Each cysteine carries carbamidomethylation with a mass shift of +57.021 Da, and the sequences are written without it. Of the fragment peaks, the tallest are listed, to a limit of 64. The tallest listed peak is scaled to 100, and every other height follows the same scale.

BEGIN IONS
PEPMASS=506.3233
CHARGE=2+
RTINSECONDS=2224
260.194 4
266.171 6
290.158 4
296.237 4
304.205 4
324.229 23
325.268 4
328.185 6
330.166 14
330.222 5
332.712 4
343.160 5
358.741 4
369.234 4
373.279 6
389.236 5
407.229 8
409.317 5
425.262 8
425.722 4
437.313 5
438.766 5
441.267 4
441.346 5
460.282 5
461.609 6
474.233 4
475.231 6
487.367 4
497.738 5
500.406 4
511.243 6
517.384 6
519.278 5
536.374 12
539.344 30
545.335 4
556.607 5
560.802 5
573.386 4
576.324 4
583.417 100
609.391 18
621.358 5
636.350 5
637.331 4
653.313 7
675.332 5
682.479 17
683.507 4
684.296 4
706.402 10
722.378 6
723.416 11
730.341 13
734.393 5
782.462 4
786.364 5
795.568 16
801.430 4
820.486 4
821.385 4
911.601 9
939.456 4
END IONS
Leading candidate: TDLVPLLLK
Probability correct: 99%
Formula: C48H86N10O13
Monoisotopic mass: 1010.6376 Da
Precursor error: -5.5 ppm
Explained intensity: 37%
Bonds covered: 5 of 8
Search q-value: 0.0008
Protein: Ankyrin repeat domain-containing protein 27 (Ankrd27, Q3UMR0)
Protein's organism: Mus musculus
Measured neutral mass: 1010.632 Da
Labelled peaks: y2 260.194, y3 373.279, y5 583.417, y6 682.479, y7 795.568, b3 330.166, b6-H2O 621.358, int. PLL 324.229, int. DLV 328.185, int. PLLL 437.313

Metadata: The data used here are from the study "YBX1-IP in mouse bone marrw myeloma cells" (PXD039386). The material is from Mus musculus. Proteins interacting with YBX1 were immunoprecipitated from total lysate of mouse bone marrow myeloma cells using a YBX1 antibody and identified by mass spectrometry. Sample details: material: bone marrow myeloma cells; treatment: immunoprecipitation with anti-YBX1 antibody; extract: YBX1 immunoprecipitate, in-gel trypsin digest. Digestion of the proteins employed trypsin. Instrument: Q Exactive HF (fragmentation by CID).